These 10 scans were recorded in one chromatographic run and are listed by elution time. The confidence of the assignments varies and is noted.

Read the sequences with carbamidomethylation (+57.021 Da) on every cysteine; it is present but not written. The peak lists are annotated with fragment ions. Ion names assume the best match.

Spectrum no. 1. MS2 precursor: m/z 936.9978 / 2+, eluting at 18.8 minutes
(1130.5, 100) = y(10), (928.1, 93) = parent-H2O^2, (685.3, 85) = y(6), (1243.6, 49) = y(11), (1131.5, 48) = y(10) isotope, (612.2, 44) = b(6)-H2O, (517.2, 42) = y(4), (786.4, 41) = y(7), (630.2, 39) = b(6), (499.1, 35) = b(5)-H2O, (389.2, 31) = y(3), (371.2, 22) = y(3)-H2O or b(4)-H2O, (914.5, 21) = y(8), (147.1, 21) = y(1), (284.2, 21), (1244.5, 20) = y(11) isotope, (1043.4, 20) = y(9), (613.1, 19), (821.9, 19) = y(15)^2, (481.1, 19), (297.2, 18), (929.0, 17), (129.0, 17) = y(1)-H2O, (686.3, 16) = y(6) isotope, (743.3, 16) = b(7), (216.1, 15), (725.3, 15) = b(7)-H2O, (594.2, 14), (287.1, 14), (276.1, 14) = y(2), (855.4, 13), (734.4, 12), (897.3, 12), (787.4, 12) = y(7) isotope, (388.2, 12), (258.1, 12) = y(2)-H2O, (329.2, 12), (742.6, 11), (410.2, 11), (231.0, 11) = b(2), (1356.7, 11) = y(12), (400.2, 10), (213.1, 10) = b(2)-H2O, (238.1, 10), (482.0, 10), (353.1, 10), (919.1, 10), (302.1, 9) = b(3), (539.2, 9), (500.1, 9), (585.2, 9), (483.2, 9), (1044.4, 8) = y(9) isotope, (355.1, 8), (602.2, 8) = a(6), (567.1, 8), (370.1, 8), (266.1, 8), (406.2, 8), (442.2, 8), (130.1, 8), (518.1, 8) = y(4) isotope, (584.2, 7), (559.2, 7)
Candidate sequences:
1) ETASQIISEQTPAKLEK | high
Calculated monoisotopic mass: 1871.9840 Da | Mass error: -1.6 ppm | Bond coverage: 13 of 16 | Taxon: Drosophila melanogaster | Order not fixed by the main ion series: E1-T2, S4-Q5, P12-A13

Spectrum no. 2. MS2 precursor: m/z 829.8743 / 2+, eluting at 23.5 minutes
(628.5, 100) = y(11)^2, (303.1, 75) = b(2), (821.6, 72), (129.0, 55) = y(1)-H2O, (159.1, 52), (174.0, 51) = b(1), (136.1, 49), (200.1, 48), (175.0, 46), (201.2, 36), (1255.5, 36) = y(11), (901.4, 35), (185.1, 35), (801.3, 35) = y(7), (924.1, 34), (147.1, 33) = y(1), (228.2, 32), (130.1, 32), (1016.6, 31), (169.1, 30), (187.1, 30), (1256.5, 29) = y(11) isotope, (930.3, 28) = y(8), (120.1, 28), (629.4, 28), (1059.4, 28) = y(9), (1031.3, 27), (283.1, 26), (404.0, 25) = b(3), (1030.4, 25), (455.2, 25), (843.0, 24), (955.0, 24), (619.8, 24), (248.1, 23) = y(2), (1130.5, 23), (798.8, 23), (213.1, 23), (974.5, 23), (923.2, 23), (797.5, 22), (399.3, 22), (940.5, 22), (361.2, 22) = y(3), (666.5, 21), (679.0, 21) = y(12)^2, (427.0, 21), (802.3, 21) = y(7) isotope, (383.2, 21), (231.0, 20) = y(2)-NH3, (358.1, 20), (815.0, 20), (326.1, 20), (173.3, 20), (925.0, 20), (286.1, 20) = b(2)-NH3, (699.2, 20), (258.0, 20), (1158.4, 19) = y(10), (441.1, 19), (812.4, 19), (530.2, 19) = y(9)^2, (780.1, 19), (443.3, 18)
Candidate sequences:
1) [+42.0106]-METPVEEHGMDLTK | high
Calculated monoisotopic mass: 1657.7328 Da | Mass error: +0.8 ppm | Bond coverage: 10 of 13 | Taxon: Drosophila melanogaster | Order not fixed by the main ion series: H8-D11

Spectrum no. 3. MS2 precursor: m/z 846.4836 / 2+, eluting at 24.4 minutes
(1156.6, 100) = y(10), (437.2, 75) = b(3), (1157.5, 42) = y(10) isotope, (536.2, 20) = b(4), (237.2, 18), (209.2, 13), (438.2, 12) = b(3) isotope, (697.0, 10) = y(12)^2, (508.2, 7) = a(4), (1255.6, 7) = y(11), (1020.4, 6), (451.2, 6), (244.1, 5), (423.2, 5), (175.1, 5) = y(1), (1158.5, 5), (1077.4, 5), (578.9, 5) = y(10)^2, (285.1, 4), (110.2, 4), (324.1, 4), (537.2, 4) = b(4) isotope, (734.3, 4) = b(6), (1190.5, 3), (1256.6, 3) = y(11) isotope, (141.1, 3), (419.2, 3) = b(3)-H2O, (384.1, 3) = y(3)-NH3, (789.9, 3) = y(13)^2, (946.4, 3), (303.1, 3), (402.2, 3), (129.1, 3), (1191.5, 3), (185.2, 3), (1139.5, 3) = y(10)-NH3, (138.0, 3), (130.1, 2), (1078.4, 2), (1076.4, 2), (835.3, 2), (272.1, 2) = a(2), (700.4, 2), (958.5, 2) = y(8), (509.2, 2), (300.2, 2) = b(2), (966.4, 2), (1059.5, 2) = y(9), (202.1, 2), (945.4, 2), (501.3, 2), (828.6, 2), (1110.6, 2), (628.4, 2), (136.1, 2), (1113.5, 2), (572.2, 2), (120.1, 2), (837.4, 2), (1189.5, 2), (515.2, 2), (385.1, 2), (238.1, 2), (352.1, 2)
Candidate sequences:
1) IWHVPTSQTQLLLR | high
Calculated monoisotopic mass: 1690.9519 Da | Mass error: +0.5 ppm | Bond coverage: 7 of 13 | Taxon: Drosophila melanogaster | Order not fixed by the main ion series: S7-L13

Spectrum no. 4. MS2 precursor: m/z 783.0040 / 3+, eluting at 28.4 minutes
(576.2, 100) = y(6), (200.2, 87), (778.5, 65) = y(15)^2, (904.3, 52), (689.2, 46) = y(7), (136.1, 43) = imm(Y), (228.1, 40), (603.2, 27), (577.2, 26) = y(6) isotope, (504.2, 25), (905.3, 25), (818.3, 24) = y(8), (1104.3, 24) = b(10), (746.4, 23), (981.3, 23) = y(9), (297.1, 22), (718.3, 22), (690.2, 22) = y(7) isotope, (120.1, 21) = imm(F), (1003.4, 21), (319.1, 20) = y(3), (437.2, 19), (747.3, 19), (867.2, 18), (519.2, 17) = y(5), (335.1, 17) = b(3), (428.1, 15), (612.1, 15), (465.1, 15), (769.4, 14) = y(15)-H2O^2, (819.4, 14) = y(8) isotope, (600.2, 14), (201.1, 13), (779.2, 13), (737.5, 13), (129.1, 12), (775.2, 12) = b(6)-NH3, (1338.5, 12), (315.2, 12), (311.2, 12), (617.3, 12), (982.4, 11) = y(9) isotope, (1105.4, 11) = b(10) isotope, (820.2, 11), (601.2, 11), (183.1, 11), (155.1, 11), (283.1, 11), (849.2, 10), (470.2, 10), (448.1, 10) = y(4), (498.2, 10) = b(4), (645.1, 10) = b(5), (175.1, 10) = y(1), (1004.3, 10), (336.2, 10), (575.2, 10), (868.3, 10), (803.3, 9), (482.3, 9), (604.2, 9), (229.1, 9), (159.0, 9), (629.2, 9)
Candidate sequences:
1) YGNYFFPGTGDM[+15.9949]YEIGAESGR | high
Calculated monoisotopic mass: 2345.9899 Da | Mass error: +0.1 ppm | Bond coverage: 13 of 20 | Taxon: Drosophila melanogaster | Order not fixed by the main ion series: Y1-N3, P7-G10, D11-M12, S19-G20

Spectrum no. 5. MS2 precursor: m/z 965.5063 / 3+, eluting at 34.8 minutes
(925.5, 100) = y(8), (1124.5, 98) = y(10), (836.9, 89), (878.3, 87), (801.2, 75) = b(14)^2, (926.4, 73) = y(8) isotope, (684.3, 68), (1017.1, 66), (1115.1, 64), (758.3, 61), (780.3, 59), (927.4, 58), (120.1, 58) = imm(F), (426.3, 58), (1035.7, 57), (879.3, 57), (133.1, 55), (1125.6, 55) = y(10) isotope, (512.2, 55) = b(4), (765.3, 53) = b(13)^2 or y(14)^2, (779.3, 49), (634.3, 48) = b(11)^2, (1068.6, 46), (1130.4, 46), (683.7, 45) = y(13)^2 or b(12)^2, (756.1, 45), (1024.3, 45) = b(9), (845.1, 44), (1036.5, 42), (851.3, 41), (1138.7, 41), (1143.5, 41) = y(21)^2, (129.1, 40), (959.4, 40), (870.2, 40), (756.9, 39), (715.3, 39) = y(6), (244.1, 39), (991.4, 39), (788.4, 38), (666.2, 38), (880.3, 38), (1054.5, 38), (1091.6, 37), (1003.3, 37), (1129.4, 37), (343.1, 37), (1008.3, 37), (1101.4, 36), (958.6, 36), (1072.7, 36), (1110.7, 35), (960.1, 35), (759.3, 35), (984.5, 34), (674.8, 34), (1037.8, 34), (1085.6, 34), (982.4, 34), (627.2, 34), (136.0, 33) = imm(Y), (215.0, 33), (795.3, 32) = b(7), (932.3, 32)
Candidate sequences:
1) HVFQPDATQQDVYAAVAQPLVENLLK | high
Calculated monoisotopic mass: 2893.4974 Da | Mass error: -0.1 ppm | Bond coverage: 9 of 25 | Taxon: Drosophila melanogaster | Order not fixed by the main ion series: H1-Q4, D6-A7, T8-Q9, Q10-D11, V12-A14, A15-V16, A17-Q18, P19-L20, V21-K26

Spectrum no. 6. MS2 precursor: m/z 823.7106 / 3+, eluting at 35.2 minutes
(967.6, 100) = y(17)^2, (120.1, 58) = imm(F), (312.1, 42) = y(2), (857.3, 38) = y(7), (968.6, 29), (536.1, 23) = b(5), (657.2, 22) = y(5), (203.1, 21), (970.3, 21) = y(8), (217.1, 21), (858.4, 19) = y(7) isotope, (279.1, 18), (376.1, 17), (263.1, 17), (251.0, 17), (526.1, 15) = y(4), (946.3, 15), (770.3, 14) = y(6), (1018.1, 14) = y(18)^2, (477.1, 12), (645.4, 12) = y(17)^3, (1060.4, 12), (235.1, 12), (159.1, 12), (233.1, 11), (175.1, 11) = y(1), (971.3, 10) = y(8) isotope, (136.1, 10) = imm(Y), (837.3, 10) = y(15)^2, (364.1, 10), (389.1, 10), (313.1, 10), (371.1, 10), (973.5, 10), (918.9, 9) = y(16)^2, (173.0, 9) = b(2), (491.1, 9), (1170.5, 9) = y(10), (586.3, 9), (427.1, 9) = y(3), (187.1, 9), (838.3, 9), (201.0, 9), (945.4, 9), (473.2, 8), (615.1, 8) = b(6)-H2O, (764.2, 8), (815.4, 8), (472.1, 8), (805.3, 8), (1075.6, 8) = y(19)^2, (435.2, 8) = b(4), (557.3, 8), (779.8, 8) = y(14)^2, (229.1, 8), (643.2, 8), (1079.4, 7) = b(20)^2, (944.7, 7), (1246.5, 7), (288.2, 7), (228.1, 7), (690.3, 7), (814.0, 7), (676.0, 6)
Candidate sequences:
1) GDFDTPYDTSAESLLSIMVDHR | high
Calculated monoisotopic mass: 2468.1166 Da | Mass error: -2.7 ppm | Bond coverage: 16 of 21 | Taxon: Drosophila melanogaster | Order not fixed by the main ion series: G1-D2, T9-E12, S13-L14

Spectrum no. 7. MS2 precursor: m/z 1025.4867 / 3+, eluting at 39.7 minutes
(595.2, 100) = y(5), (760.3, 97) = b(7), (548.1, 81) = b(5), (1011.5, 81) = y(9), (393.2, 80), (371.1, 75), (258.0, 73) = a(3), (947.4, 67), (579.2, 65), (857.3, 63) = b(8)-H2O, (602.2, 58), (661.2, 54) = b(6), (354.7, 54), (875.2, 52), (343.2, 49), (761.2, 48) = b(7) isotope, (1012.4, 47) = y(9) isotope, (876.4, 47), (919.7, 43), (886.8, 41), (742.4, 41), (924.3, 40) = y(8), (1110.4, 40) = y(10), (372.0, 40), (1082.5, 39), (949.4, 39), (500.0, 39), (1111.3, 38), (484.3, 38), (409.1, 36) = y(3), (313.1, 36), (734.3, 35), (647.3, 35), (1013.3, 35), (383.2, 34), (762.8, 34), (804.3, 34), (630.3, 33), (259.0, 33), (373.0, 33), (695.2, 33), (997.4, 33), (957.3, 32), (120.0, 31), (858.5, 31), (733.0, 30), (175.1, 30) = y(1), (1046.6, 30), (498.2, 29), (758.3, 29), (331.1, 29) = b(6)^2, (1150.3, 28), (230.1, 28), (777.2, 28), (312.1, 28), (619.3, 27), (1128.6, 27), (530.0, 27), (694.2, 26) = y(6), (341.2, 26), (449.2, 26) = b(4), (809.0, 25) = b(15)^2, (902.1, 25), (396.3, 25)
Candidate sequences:
1) IGDYVLVDPSAEEEVCSTVSMVVSVSM[+15.9949]R | low
2) IGDYVLVDPSAEEEVCSTVSM[+15.9949]VVSVSMR | very low
Positional isomers that this scan does not fully resolve.
Taxon: Drosophila melanogaster

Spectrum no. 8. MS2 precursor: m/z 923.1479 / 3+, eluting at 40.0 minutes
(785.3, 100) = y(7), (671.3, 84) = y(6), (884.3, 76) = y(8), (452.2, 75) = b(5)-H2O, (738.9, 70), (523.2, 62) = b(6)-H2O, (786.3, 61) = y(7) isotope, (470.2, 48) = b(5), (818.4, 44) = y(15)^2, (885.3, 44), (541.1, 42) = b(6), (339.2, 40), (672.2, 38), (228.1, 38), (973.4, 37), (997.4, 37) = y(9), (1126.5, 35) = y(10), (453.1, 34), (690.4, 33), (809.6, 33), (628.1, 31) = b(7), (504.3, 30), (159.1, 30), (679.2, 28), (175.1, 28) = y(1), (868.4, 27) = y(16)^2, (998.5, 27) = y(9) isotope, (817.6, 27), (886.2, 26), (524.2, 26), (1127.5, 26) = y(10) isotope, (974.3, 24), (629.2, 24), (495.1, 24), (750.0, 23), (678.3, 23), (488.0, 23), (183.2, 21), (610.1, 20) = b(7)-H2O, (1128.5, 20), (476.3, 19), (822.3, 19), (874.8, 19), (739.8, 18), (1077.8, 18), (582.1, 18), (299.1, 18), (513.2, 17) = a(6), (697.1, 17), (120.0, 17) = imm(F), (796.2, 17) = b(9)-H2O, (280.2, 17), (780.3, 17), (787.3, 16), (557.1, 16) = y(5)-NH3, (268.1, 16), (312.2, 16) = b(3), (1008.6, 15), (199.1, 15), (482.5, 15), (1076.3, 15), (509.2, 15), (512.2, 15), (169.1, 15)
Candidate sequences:
1) [-17.0265]-QISGTASSVAFTPLQGLEIVNPQAAER | high
Calculated monoisotopic mass: 2766.4188 Da | Mass error: +1.1 ppm | Bond coverage: 12 of 26 | Taxon: Drosophila melanogaster | Order not fixed by the main ion series: Q1-S3, G4-T5, S8-F11, P13-L17, P22-E26

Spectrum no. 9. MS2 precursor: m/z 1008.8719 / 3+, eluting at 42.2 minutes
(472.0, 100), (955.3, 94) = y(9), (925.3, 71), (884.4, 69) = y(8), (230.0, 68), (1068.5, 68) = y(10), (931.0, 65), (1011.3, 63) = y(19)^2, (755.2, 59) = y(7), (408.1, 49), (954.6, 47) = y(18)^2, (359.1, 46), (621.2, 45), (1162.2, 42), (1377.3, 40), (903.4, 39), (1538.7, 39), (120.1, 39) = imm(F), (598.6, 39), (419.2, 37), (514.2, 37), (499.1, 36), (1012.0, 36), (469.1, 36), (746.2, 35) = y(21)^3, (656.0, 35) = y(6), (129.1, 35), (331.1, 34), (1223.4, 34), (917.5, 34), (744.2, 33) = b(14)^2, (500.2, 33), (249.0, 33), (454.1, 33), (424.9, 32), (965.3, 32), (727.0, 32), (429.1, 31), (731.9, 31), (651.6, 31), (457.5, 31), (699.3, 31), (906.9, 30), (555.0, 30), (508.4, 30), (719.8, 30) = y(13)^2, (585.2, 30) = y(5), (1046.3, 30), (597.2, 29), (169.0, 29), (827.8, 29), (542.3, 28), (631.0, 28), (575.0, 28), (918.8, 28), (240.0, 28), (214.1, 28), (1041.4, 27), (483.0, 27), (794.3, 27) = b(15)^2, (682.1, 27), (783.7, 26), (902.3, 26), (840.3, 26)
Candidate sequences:
1) AFAQQNESQLGTLVVEQILAEVASHITK | fairly high
Calculated monoisotopic mass: 3023.5928 Da | Mass error: +0.4 ppm | Bond coverage: 11 of 27 | Taxon: Drosophila melanogaster | Order not fixed by the main ion series: A1-E7, S8-Q9, G11-V14, E16-I18, S24-K28

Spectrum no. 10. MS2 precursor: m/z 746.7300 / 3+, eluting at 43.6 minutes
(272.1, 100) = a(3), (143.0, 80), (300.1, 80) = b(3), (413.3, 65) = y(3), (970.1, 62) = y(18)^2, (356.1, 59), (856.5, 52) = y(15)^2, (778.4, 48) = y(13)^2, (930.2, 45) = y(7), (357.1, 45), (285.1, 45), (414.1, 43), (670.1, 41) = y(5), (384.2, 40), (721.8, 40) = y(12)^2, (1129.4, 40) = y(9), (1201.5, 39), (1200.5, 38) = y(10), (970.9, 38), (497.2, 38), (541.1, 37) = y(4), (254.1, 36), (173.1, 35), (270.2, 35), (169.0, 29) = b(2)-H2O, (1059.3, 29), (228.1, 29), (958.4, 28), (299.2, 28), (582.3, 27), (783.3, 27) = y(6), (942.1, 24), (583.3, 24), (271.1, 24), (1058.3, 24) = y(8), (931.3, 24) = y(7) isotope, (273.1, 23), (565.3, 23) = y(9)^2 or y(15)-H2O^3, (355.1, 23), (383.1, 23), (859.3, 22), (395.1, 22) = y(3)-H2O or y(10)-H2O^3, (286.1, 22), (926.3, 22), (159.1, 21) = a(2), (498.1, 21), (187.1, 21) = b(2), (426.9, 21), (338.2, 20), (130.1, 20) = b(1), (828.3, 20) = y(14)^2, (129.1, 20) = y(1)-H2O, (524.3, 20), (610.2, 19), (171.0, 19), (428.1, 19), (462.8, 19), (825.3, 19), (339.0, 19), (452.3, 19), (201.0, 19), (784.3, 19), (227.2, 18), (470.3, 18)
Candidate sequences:
1) [+42.0106]-SGIGGIGVLLEAAQFLEQHEK | high
Calculated monoisotopic mass: 2237.1692 Da | Mass error: -0.5 ppm | Bond coverage: 15 of 20 | Taxon: Drosophila melanogaster | Order not fixed by the main ion series: G4-I6, L10-E11, H19-K21

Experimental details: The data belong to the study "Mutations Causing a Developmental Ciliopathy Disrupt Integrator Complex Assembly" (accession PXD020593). Organisms in this study: Drosophila melanogaster and Homo sapiens. Recorded for this sample: strain: S2. Digestion was done with trypsin. The spectra were recorded on Orbitrap Fusion. Fragments were measured at unit resolution, so match them within 0.5 m/z.